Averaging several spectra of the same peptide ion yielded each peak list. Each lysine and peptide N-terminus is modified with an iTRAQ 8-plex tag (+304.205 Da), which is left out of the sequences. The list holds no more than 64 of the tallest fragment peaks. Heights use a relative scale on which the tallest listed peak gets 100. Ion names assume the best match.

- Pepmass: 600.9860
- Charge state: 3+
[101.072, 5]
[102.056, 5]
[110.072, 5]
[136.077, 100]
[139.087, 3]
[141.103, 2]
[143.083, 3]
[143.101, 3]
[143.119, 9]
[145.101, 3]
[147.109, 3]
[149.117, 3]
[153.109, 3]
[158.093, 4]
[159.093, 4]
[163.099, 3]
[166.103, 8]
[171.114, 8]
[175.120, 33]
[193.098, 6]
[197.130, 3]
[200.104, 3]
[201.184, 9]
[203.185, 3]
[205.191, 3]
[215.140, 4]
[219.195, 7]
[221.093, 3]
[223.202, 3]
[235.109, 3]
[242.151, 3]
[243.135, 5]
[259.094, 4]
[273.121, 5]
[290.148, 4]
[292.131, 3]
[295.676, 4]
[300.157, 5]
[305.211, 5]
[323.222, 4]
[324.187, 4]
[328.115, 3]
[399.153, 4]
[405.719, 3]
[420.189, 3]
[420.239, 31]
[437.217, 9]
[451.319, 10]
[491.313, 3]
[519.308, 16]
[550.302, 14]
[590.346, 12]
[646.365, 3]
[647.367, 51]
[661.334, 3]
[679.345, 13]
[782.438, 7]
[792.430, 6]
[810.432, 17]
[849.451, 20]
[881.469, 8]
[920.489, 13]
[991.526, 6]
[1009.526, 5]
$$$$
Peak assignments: 136.077 -> imm. Y; 647.367 -> b4; 175.120 -> y1; 420.239 -> b1; 849.451 -> y7; 810.432 -> b5; 519.308 -> b2; 550.302 -> y4; 920.489 -> y8; 679.345 -> y5; 590.346 -> b3; 143.119 -> int VA-28; 437.217 -> y3; 881.469 -> b6; 171.114 -> int VA; 782.438 -> a5; 991.526 -> y9; 193.098 -> int GY-28; 792.430 -> y6; 273.121 -> y2-17; 102.056 -> imm. E; 300.157 -> int GLE; 1009.526 -> b8; 243.135 -> int LE; 305.211 -> whole tag; 215.140 -> int LE-28; 158.093 -> y1-17; 290.148 -> y2; 491.313 -> a2; 420.189 -> y3-17; 143.083 -> int AA; 221.093 -> int GY; 242.151 -> int AGL; 200.104 -> int AAG; 661.334 -> y5-18; 292.131 -> int AGY; 235.109 -> int YA
ID: DVAGYAAGLELFDR (confidence 99%)
Elemental formula: C74[13C]7H125N20[15N]O25; Monoisotopic mass: 1799.9361 Da; Explained intensity: 80%; From protein: Phosphopentomutase (deoB, P0A6K6); Organism: Escherichia coli; Order not shown by the fragments: none

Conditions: Species: Escherichia coli. Which fragmentation method? HCD.